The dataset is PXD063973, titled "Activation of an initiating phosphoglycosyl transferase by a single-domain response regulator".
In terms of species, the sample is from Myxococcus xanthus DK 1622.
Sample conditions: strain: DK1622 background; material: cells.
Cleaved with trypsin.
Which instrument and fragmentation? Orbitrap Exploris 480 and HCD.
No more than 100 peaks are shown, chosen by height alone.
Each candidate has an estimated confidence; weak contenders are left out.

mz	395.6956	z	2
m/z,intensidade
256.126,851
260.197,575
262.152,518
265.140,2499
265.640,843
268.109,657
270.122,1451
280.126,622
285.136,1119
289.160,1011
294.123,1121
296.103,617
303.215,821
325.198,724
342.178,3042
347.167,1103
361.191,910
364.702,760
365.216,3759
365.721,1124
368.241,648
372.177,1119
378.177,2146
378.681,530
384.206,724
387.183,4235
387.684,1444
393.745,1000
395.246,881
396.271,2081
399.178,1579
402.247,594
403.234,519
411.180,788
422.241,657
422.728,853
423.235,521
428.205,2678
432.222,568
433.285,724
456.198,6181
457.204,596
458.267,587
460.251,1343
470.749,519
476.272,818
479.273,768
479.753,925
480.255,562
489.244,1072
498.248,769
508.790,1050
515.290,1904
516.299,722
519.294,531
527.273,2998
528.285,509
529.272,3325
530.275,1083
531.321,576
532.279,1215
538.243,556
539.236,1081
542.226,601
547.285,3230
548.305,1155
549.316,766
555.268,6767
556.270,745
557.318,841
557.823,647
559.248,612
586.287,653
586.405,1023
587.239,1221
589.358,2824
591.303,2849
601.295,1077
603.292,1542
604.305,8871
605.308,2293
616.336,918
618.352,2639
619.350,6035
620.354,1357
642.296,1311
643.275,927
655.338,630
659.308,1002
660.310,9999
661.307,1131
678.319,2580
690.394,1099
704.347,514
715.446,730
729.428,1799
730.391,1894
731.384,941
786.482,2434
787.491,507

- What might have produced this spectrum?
  WGSLDGR, probable, 95%

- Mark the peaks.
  {"347.167": "y3", "460.251": "y4", "547.285": "y5", "604.305": "y6", "559.248": "b5", "529.272": "y5-H2O", "265.140": "y5-H2O^2+", "387.183": "p-NH3^2+", "265.640": "y5-H2O^2+ M+1", "387.684": "p-NH3^2+ M+1", "530.275": "y5-H2O M+1", "605.308": "y6 M+1"}

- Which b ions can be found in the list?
  b5.

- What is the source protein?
  Aspartate carbamoyltransferase catalytic subunit (pyrB, Q1D6L9), residues 144 to 150.

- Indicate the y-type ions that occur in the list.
  y3, y4, y5 and y6.

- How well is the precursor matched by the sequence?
  The calculated m/z is 395.6958, so the error is -0.4 ppm.